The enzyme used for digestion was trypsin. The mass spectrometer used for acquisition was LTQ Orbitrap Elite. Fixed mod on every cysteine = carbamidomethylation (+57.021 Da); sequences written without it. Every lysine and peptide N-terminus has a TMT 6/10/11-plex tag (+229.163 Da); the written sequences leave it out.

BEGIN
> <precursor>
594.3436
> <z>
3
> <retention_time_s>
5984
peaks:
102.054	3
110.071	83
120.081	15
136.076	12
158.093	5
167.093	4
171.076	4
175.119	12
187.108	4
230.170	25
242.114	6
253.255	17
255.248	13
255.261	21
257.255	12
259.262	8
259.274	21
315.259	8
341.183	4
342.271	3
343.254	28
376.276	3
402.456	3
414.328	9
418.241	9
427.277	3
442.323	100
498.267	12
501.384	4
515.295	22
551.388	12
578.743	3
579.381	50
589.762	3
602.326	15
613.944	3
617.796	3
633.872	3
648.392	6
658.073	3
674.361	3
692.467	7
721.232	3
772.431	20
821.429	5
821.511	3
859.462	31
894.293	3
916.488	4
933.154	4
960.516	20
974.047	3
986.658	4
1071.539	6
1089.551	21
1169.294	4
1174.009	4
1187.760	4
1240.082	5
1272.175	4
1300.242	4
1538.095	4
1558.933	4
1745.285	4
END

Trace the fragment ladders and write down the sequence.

The precursor has m/z 594.3436 and charge 3+, which gives a neutral mass of 1780.009 Da.

Starting from water plus a proton (19.018), the y series reads from the C-terminus:
y1 175.119: +156.101 = R
y 418.241: +243.122 = perhaps R + S (order unknown)
y 515.295: +97.054 = P
y 602.326: +87.031 = S
y 772.431: +170.105 = perhaps A + V, or G + L/I (order unknown)
y 859.462: +87.031 = S
y 960.516: +101.054 = T
y 1089.551: +129.035 = E
From the last y ion to the whole peptide (MH+): 691.47 = a gap, not read here

b ladder, starting at 1.007 for a proton, read from the N-terminus:
b1 343.254: +342.247 = L/I with the terminal +229.16
b2 442.323: +99.069 = V
b3 579.381: +137.058 = H
b4 692.467: +113.086 = L/I
b5 821.511: +129.044 = E

Result: LVHLETS[gap 170.105]SP[gap 243.122]R, incomplete where a mass is shown. Leu and Ile weigh the same, so both are written L.

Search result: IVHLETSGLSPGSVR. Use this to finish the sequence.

The gap of 170.105 is GL, calculated 170.106.
The gap of 243.122 is GSV, calculated 243.122.
Total: 1780.005 Da calculated, 1780.009 Da from the precursor.

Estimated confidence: 99%
Assignments:
  102.054 E immonium
  110.071 H immonium
  158.093 y1-NH3
  175.119 y1
  187.108 int(SV)
  230.170 whole tag
  242.114 int(SPG)
  315.259 a1
  341.183 int(PGSV)
  343.254 b1
  414.328 a2
  418.241 y4
  442.323 b2
  498.267 y5-NH3
  515.295 y5
  551.388 a3
  579.381 b3
  602.326 y6
  633.872 b10++
  692.467 b4
  772.431 y8
  821.511 b5
  859.462 y9
  960.516 y10
  1071.539 y11-H2O
  1089.551 y11